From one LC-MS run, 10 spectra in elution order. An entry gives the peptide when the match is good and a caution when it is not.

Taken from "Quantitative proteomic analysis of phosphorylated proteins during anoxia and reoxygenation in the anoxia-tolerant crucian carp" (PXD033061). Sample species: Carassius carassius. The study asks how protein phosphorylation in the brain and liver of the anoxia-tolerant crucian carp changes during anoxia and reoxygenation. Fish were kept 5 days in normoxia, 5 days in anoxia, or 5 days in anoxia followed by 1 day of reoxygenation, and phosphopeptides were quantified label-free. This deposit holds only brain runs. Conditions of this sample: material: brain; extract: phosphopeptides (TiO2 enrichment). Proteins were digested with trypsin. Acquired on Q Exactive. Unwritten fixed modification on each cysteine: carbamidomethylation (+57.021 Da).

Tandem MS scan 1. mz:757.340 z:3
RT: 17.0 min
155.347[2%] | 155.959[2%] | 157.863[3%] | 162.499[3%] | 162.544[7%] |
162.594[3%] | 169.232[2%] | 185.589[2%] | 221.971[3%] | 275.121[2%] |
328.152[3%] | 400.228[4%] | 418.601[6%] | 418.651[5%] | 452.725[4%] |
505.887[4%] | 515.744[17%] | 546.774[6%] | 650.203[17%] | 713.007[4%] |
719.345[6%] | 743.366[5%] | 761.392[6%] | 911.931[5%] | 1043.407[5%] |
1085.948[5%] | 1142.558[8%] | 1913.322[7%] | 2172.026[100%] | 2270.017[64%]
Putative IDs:
- RAPGGPHSGSGS(ph)PSQSGQASPQR, uncertain
Fragment annotation: 400.228: y3 | 743.366: y7 | 1142.558: y11 | 452.725: b10++ | 515.744: b12-H3PO4++ | 2270.017: p

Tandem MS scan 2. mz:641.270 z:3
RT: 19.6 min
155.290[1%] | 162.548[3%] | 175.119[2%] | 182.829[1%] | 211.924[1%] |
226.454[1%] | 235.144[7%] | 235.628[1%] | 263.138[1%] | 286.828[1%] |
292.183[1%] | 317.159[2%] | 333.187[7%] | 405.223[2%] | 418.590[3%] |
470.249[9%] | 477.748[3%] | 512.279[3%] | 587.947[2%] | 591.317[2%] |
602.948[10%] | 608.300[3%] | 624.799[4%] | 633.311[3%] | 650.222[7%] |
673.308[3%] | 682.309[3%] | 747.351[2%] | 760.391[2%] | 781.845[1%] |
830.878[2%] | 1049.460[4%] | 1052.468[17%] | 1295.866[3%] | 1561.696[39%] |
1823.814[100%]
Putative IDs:
- YVS(ph)EDKAGTEEYHTGR, secure
Modified residues: phosphorylation on S3
Fragment annotation: 175.119: y1 | 333.187: y3 | 470.249: y4 | 235.628: y4++ | 633.311: y5 | 317.159: y5++ | 1049.460: y9 | 624.799: y11++ | 682.309: y12++ | 263.138: b2 | 673.308: y12-H2O++ | 1561.696: y14-H3PO4 | 830.878: y15-H3PO4++ | 235.144: a2

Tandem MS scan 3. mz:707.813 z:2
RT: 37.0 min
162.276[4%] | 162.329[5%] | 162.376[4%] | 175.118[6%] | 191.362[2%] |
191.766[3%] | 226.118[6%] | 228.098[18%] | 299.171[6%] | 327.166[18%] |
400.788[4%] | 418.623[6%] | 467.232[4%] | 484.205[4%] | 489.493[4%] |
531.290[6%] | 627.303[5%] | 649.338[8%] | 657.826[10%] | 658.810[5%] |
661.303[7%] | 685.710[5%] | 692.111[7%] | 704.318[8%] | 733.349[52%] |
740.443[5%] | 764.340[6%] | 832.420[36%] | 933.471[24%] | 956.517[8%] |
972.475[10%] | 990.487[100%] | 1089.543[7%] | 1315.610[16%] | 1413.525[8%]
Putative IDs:
- TGS(ph)VGTVSDQEVR, favoured
- T(ph)GSVGTVSDQEVR, outside chance
Positional isomers that this scan does not fully resolve.
Fragment annotation for the first candidate: 175.118: y1 | 531.290: y4 | 733.349: y6 | 832.420: y7 | 933.471: y8 | 467.232: y8++ | 990.487: y9 | 1089.543: y10 | 972.475: y9-H2O | 228.098: b3-H3PO4 | 327.166: b4-H3PO4

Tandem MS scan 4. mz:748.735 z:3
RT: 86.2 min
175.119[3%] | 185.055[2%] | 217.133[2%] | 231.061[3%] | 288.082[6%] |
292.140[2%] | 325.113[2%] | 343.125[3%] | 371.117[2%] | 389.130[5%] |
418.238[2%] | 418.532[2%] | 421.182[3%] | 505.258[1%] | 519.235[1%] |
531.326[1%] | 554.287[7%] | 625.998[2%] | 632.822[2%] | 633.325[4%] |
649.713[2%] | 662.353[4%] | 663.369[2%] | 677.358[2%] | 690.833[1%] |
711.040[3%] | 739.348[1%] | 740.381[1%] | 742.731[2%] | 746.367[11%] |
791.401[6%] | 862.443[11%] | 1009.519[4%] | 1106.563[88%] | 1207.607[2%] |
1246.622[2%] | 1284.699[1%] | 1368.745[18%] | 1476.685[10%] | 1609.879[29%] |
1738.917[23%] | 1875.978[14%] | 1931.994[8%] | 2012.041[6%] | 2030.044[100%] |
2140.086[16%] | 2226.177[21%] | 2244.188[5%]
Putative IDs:
- LTPGHELQPLALIDARPCSR, probable
Modified residues: only the fixed ones
Fragment annotation: 175.119: y1 | 519.235: y4 | 746.367: y6 | 1368.745: y12 | 1609.879: y14 | 1738.917: y15 | 1875.978: y16 | 2030.044: y18 | 677.358: y18+++ | 711.040: y19+++ | 740.381: y13-NH3++ | 2012.041: y18-H2O | 742.731: p-H2O+++ | 2244.188: p | 292.140: int. PGH | 421.182: int. PGHE

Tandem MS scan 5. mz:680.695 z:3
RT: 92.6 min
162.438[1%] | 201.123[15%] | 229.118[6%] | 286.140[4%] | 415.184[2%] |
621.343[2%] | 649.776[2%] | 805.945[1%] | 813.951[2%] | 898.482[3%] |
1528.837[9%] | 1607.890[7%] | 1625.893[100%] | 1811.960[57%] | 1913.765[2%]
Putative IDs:
- DIGEPSSIINVPGESTLRR, probable
Modified residues: none
Fragment annotation: 621.343: y11++ | 1528.837: y14 | 1625.893: y15 | 1811.960: y17 | 229.118: b2 | 286.140: b3 | 415.184: b4 | 898.482: y8-NH3 | 1607.890: y15-H2O | 201.123: a2

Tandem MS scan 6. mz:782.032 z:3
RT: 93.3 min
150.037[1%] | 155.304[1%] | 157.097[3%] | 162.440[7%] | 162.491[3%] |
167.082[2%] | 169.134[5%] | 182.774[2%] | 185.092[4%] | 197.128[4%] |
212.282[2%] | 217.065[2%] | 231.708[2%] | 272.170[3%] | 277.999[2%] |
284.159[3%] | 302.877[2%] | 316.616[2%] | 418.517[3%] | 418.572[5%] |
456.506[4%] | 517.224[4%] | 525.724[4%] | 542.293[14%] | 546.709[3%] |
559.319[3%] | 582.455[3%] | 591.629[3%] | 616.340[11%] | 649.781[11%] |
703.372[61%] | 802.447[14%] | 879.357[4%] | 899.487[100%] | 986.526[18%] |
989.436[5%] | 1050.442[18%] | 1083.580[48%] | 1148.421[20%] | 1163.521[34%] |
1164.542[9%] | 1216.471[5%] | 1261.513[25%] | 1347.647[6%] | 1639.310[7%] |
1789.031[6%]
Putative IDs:
- S(ph)IEDLHGDSNLPSPVSGSSIPR, favoured
- SIEDLHGDS(ph)NLPSPVSGSSIPR, outside chance
Positional isomers that this scan does not fully resolve.
Fragment annotation for the first candidate: 272.170: y2 | 559.319: y5 | 616.340: y6 | 703.372: y7 | 802.447: y8 | 899.487: y9 | 986.526: y10 | 1083.580: y11 | 542.293: y11++ | 1148.421: b10 | 1261.513: b11 | 1050.442: b10-H3PO4 | 525.724: b10-H3PO4++ | 1163.521: b11-H3PO4 | 157.097: int. PS-CO | 167.082: int. PS-H2O | 169.134: int. PV-CO | 185.092: int. PS | 197.128: int. PV | 284.159: int. SPV

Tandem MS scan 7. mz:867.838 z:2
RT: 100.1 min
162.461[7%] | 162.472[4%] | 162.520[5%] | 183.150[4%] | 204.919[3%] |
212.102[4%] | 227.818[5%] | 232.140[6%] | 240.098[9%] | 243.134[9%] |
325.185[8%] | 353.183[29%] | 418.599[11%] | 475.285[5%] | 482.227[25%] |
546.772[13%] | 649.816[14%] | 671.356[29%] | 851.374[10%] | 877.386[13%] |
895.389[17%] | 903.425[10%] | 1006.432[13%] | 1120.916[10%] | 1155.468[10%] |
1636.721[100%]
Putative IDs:
- (pyro)-QQLEMETSS(ph)ENYGR, outside chance
- (pyro)-QQLEMETS(ph)SENYGR, outside chance
- (pyro)-QQLEMET(ph)SSENYGR, outside chance
Positional isomers that this scan does not fully resolve.
Fragment annotation for the first candidate: 232.140: y2 | 240.098: b2 | 353.183: b3 | 482.227: b4 | 895.389: y8-H3PO4 | 1155.468: y10-H3PO4 | 212.102: a2 | 325.185: a3

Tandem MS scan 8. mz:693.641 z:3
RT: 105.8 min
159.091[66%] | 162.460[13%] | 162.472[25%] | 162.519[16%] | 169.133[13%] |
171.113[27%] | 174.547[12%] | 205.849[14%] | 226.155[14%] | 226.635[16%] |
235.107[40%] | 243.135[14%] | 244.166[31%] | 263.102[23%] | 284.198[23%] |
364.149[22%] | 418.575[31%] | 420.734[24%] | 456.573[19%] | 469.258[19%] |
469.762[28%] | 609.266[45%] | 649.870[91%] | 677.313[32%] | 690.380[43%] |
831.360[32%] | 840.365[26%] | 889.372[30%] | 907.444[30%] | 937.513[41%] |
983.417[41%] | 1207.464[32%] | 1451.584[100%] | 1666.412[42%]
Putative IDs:
- LGLETNPFTDSKS(ph)PTS(ph)PK, uncertain
- LGLETNPFTDS(ph)KSPTS(ph)PK, outside chance
- LGLETNPFT(ph)DSKSPTS(ph)PK, outside chance
Positional isomers that this scan does not fully resolve.
Fragment annotation for the first candidate: 244.166: y2 | 609.266: y5 | 1207.464: y10 | 1451.584: y12 | 983.417: y17++ | 171.113: b2 | 284.198: b3 | 226.155: y2-H2O | 677.313: y12-H3PO4++ | 364.149: int. FTD

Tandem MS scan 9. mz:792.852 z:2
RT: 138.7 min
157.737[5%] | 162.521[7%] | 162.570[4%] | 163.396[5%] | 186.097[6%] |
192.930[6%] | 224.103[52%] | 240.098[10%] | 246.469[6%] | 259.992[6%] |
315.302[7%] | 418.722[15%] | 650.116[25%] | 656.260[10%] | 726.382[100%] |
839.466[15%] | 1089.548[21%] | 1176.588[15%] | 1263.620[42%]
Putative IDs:
- S(ph)PGSSSYLPSFFTK, probable
Modified residues: phosphorylation on S1
Fragment annotation: 726.382: y6 | 839.466: y7 | 1089.548: y9 | 1176.588: y10 | 1263.620: y11 | 224.103: b3-H3PO4

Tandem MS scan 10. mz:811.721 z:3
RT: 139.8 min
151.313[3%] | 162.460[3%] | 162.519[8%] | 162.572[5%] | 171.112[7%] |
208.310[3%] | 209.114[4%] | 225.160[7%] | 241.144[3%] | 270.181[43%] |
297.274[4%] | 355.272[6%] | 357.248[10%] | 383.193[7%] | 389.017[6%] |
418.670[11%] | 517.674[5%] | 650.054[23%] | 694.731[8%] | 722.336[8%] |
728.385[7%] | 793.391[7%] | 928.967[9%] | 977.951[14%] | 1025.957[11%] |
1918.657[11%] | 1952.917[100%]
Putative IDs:
- IGVLPGLDPDRYYT(ph)APST(ph)PIK, outside chance
- IGVLPGLDPDRY(ph)YTAPST(ph)PIK, outside chance
- IGVLPGLDPDRYY(ph)TAPST(ph)PIK, outside chance
- IGVLPGLDPDRY(ph)YTAPS(ph)TPIK, outside chance
Positional isomers that this scan does not fully resolve.
Fragment annotation for the first candidate: 357.248: y3 | 722.336: y6 | 793.391: y7 | 1025.957: y17++ | 171.112: b2 | 270.181: b3 | 1952.917: y17-H3PO4 | 383.193: int. PGLD